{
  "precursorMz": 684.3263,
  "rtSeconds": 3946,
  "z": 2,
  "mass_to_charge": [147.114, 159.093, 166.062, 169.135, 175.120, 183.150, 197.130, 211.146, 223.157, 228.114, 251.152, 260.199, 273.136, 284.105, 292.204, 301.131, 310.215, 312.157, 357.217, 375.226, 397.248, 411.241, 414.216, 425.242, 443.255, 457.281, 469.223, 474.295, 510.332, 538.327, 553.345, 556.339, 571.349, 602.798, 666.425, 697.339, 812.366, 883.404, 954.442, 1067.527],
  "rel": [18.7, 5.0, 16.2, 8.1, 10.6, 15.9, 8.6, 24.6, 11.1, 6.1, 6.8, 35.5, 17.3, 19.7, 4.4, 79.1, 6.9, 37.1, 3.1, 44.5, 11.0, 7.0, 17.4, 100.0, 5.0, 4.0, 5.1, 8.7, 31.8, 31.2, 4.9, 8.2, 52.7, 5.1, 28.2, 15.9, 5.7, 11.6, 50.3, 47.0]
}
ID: YHIAADVEYMR
P(correct): 0.99
PTMs: none; Chemical formula: C61H90N16O18S; Theoretical neutral mass: 1366.6340 Da; Precursor mass error: +3.0 ppm; Explained intensity: 32%; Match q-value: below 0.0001; Order not fixed by the main ion series: V7-E8, Y9-M10
What each peak is:
175.12	y1
469.22	y3
697.34	y5
812.37	y6
883.40	y7
954.44	y8
1067.53	y9
602.80	y10++
301.13	b2
414.22	b3
273.14	a2

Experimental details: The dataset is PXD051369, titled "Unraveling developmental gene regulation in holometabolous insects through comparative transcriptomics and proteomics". The sample comes from Bombyx mori. The sample: material: whole animal; time: egg, freshly laid (white); stage: egg. The proteins underwent trypsin digestion. These are HCD spectra acquired on Orbitrap Exploris 480.